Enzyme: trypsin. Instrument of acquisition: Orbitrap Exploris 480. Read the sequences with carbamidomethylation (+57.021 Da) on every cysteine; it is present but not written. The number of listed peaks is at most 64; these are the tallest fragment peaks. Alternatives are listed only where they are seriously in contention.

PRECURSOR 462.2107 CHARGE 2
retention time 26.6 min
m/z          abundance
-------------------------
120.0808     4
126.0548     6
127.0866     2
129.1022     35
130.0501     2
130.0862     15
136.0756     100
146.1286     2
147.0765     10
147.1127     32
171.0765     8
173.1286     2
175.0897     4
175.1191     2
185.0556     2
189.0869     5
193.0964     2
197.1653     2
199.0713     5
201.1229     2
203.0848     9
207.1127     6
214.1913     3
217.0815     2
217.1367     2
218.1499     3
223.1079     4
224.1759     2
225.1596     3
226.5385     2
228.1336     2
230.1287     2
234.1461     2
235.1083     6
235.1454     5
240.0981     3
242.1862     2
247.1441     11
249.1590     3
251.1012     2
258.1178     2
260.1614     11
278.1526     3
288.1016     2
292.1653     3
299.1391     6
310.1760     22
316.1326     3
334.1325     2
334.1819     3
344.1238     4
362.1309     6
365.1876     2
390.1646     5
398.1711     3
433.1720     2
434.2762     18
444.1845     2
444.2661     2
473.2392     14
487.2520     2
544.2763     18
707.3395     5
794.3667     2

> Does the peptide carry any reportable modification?
No modifications to list.

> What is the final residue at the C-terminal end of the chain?
It is lysine (K).

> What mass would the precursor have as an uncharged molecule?
922.407 Da, calculated as (m/z − 1.00728) × 2.

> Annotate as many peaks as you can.
136.0756 (immonium Y); 129.1022 (y1-H2O); 147.1127 (y1); 310.1760 (y2); 544.2763 (y4); 130.0862 (y1-NH3); 473.2392 (y3); 362.1309 (b3-H2O); 235.1083 (YA internal); 207.1127 (YA-CO internal); 707.3395 (y5); 189.0869 (a2); 199.0713 (b2-H2O); 223.1079 (SY-CO internal); 398.1711 (YAY internal); 292.1653 (y2-H2O); 433.1720 (b4-H2O); 794.3667 (y6); 251.1012 (SY internal); 217.0815 (b2)

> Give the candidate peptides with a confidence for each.
1. ESYAYYK (confidence 99%)

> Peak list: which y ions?
y1, y2, y3, y4, y5 and y6.

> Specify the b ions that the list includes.
b2.

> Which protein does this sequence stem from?
Diguanylate cyclase (GGDEF) domain-containing protein (Ferpe_0784, H9UBK8), residues 591 to 597.

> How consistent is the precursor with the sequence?
The deviation from the calculated m/z of 462.2109 is -0.4 ppm.